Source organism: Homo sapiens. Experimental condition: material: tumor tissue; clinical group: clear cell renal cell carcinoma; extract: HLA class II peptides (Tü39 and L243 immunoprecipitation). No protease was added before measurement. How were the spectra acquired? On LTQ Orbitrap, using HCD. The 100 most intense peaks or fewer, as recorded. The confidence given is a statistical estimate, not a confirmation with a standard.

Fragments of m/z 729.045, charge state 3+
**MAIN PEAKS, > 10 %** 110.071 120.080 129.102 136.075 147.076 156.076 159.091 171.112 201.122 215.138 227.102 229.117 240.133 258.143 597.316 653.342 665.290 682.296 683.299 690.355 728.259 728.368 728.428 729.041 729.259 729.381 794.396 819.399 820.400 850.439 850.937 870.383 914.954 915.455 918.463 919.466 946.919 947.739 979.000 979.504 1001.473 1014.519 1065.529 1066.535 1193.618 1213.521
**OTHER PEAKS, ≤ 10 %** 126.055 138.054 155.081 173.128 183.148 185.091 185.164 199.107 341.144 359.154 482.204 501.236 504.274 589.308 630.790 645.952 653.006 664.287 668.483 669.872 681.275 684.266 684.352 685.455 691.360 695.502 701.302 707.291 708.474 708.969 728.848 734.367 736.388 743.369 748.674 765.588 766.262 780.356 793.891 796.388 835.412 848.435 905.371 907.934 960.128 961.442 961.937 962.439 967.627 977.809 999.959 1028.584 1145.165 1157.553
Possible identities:
1. VEKELTYEKFVEWTRLD [99%]
Modified residues: none
Elemental formula: C101H153N23O31
Monoisotopic mass: 2184.1103 Da
Cleavages seen: 11 of 16
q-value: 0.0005
Source protein: Serpin B6 (SERPINB6, P35237)
Protein positions: 244-260
Observed mass: 2184.113 Da
Order not shown by the fragments: V1-E2, Y7-E8, T14-D17
Fragment matches: 120.080 F immonium; 136.075 Y immonium; 159.091 W immonium; 201.122 a2; 229.117 b2; 504.274 y4; 597.316 y9++; 653.006 y15+++; 653.342 y15+++ isotope; 690.355 y5; 691.360 y5 isotope; 729.041 precursor+++; 729.381 precursor+++ isotope; 734.367 y11-H2O++; 743.369 y11++; 793.891 y12++; 794.396 y12++ isotope; 819.399 y6; 820.400 y6 isotope; 850.439 y13++; 850.937 y13++ isotope; 914.954 y14++; 915.455 y14++ isotope; 918.463 y7; 919.466 y7 isotope; 979.000 y15++; 979.504 y15++ isotope; 1065.529 y8; 1066.535 y8 isotope; 1193.618 y9